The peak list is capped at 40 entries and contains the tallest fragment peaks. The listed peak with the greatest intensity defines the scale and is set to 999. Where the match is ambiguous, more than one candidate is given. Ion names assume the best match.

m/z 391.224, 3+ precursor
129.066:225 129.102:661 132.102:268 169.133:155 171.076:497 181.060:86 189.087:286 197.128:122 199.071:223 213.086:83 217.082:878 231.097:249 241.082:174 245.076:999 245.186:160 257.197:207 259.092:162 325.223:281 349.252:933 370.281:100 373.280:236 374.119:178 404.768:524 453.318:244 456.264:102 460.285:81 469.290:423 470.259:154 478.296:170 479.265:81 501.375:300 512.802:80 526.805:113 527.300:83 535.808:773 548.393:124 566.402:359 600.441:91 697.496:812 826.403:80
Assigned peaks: 132.10 y(1) +L, 245.19 y(2) +L, 373.28 y(3) +K, 501.38 y(4) +K, 600.44 y(5) +V, 697.50 y(6) +P, 349.25 y(6)++, 478.30 y(8)++ +EE, 535.81 y(9)++ +D, 217.08 b(2) +TD, 404.77 y(7)-H2O++, 469.29 y(8)-H2O++, 526.81 y(9)-H2O++, 199.07 b(2)-H2O, 189.09 a(2), 169.13 internal-PV-CO, 197.13 internal-PV, 231.10 internal-EE-CO, 241.08 internal-EE-H2O, 245.08 internal-DE, 257.20 internal-KK, 259.09 internal-EE, 325.22 internal-PVK, 370.28 internal-KKL, 374.12 internal-DEE, 453.32 internal-PVKK, 566.40 internal-PVKKL
Matches:
  TDEEPVKKLL | 0.99
Modifications: none
Molecular formula: C52H90N12O18
Theoretical neutral mass: 1170.6496 Da
Source protein: Heterogeneous nuclear ribonucleoprotein D-like (HNRNPDL, O14979)
Observed mass: 1170.650 Da

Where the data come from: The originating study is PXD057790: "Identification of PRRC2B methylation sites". The sample was taken from Homo sapiens. Protein cleavage by chymotrypsin. Spectra were acquired by HCD fragmentation; the instrument was Q Exactive.